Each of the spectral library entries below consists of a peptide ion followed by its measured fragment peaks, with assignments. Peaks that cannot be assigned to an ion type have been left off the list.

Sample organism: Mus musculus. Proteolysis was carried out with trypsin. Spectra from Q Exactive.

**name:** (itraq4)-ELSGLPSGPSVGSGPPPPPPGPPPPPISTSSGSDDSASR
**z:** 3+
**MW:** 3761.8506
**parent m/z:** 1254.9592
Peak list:
127.087[13] (GP-CO internal)
145.109[8] (whole tag)
155.082[24] (GP internal)
167.118[22] (PP-CO internal)
175.119[4] (y1)
195.113[28] (PP internal)
252.134[23] (GPP internal)
274.151[16] (b1)
349.187[33] (GPPP internal)
387.238[12] (b2)
420.219[36] (y4)
446.240[21] (PPPPG internal)
474.269[7] (b3)
513.278[16] (b4-H2O)
531.290[62] (b4)
535.248[17] (y5)
543.294[13] (PPPPPG internal)
616.378[33] (a5)
626.362[8] (b5-H2O)
644.373[100] (b5)
683.808[4] (y14++)
732.335[30] (y15++)
780.860[23] (y16++)
810.450[8] (b7-H2O)
828.458[4] (b7)
829.386[13] (y17++)
829.887[17] (y17++ isotope)
877.913[8] (y18++)
878.411[13] (y18++ isotope)
885.477[9] (b8)
906.419[4] (y19++)
954.949[4] (y20++)
1003.479[47] (y21++)
1052.007[15] (y22++)
1069.557[4] (b10)
1100.528[10] (y23++)
1156.473[8] (y12)
1366.597[8] (y14)
1463.669[16] (y15)
1560.720[15] (y16)
1657.757[11] (y17)
1754.815[7] (y18)
$$$$
Estimated probability: 99%

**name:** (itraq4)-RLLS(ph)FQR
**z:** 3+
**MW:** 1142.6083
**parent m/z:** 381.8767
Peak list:
101.071[14] (Imm-Q)
112.087[22] (Imm-R-NH3)
120.081[40] (Imm-F)
151.109[38] (b1++)
157.108[3] (y1-H2O)
158.093[11] (y1-NH3)
175.119[50] (y1)
207.652[14] (b2++)
264.193[14] (b3++)
285.167[3] (y2-H2O)
286.151[30] (y2-NH3)
298.704[21] (b4-H3PO4++)
301.210[4] (b1)
303.177[45] (y2)
349.218[100] (parent-H3PO4+++)
372.238[9] (b5-H3PO4++)
397.268[34] (b2-NH3)
414.295[3] (b2)
450.246[21] (y3)
510.352[7] (b3-NH3)
519.267[34] (y4-H3PO4)
527.379[11] (b3)
596.399[9] (b4-H3PO4)
632.349[6] (y5-H3PO4)
743.469[4] (b5-H3PO4)
$$$$
Estimated probability: 99%

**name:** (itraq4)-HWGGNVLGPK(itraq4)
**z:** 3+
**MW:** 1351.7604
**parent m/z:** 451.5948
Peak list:
110.072[8] (Imm-H)
127.087[17] (GP-CO internal)
145.109[18] (whole tag)
155.082[7] (GP internal)
159.092[9] (Imm-W)
171.113[4] (LG internal)
172.071[2] (GN internal)
194.637[26] (y2++)
234.628[2] (b2++)
244.108[2] (WG internal)
254.173[3] (a1)
263.138[4] (b3++)
282.168[29] (b1)
291.215[73] (y1)
291.649[17] (b4++)
348.670[38] (b5++)
388.268[60] (y2)
427.279[10] (y3-H2O)
445.289[91] (y3)
468.246[16] (b2)
525.269[3] (b3)
558.373[17] (y4)
582.290[17] (b4)
668.337[8] (a5)
696.334[100] (b5)
767.405[7] (a6)
795.402[14] (b6)
$$$$
Estimated probability: 99%